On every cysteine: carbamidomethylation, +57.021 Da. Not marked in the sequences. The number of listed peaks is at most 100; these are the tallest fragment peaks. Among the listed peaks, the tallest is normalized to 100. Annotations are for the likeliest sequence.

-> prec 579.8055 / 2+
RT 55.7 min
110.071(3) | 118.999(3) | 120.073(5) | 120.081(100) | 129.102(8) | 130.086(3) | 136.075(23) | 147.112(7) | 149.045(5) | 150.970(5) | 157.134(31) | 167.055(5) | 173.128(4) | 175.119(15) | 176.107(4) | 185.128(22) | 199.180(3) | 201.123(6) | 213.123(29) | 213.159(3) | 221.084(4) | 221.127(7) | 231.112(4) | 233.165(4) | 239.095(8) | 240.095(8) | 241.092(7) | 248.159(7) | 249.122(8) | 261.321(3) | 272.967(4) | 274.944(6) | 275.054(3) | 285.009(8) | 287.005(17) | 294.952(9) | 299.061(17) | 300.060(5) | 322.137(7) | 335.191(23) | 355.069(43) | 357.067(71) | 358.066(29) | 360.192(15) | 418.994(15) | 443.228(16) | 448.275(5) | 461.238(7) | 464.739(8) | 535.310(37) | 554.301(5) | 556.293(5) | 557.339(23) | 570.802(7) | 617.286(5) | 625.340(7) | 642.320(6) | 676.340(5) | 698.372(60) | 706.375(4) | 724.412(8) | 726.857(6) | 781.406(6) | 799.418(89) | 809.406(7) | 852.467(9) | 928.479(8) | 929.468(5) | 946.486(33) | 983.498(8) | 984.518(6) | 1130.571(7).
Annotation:
147.11	y1 +K
248.16	y2 +T
335.19	y3 +S
448.28	y4 +L
535.31	y5 +S
698.37	y6 +Y
799.42	y7 +T
946.49	y8 +F
213.12	b2 +[Acetyl]-GL
360.19	b3 +F
461.24	b4 +T
129.10	y1-H2O
130.09	y1-NH3
781.41	y7-H2O
928.48	y8-H2O
929.47	y8-NH3
464.74	y8-H2O^2+
443.23	b4-H2O
185.13	a2
570.80	p-H2O^2+
173.13	internal-SL-CO
201.12	internal-SL
221.13	internal-FT-CO
231.11	internal-FT-H2O
249.12	internal-FT
120.08	imm F
136.08	imm Y
Top candidate: [Acetyl]-GLFTYSLSTK, probability 0.99
Elemental formula: C54H83N11O17
Monoisotopic mass: 1157.5968 Da
Observed mass: 1157.596 Da
Order taken from the database: G1-L2

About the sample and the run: The sample derives from Homo sapiens. Proteins were cut into peptides with trypsin. The spectra were recorded with HCD fragmentation.